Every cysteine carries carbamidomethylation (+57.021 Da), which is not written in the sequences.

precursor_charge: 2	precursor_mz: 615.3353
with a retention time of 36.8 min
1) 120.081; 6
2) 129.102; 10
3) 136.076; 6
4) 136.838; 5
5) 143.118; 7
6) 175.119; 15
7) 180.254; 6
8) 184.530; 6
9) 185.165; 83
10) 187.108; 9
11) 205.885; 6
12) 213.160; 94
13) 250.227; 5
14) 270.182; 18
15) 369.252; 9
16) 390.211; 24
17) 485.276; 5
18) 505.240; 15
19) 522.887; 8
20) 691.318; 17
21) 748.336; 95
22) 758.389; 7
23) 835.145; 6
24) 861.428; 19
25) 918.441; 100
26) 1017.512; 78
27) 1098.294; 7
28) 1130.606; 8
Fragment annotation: 175.119 -> y1+, 390.211 -> y3+, 505.240 -> y4+, 691.318 -> y5+, 748.336 -> y6+, 861.428 -> y7+, 918.441 -> y8+, 1017.512 -> y9+, 1130.606 -> y10+, 213.160 -> b2+, 369.252 -> b4+, 185.165 -> a2+, 270.182 -> int LVG
Peptide call: VLVGLGWDTNR
Confidence: near certain
Competing matches: none in contention
PTMs: none | Chemical formula: C55H88N16O16 | Theoretical neutral mass: 1228.6564 Da | Mass error: -0.3 ppm | Intensity explained: 85% | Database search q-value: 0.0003 | Observed mass: 1228.656 Da

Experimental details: The peptides result from digestion with trypsin. Fragment spectra were generated by HCD and measured on Q Exactive HF.